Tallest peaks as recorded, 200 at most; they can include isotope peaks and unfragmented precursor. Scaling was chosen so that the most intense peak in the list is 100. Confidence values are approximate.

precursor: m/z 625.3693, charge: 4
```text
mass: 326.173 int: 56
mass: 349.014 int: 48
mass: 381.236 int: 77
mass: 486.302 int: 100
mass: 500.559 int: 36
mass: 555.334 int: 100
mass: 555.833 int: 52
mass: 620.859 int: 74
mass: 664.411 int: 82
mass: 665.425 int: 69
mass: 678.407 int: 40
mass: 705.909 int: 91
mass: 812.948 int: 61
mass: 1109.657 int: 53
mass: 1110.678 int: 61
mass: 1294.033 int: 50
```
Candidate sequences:
* KAHITLPIDVGIMPVLAKDPTIR: 0.90
Elemental formula: C114H196N30O30S | Theoretical neutral mass: 2497.4454 Da | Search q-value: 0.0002 | Source protein: Methylenetetrahydrofolate reductase (CPZ25_004245, A0A4P9C5J5) | Residues: 192-214 | Protein's organism: Eubacterium maltosivorans | Observed mass: 2497.448 Da | Order taken from the database: K1-L6, D9-V10, G11-I12, P14-D19, P20-R23
Fragment matches: 486.302 -> y4, 555.334 -> y10^2, 705.909 -> y13^2, 664.411 -> b6, 381.236 -> b7^2, 620.859 -> y11^2, 812.948 -> y15^2, 326.173 -> int(PID), 1109.657 -> y10, 555.833 -> y10^2 13C

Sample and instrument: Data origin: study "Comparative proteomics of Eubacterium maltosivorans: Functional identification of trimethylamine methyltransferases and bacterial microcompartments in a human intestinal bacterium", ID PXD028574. Derived from Eubacterium maltosivorans. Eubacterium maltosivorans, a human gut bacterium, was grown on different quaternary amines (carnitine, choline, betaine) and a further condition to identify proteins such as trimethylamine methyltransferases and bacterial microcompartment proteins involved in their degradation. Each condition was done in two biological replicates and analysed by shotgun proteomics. Experimental condition: material: cells; medium: basal medium with 2.5 g/L peptone and 2.5 g/L yeast extract; time: late exponential phase. Digestion protease: trypsin. MS2 spectra: HCD, acquired on Orbitrap Exploris 480.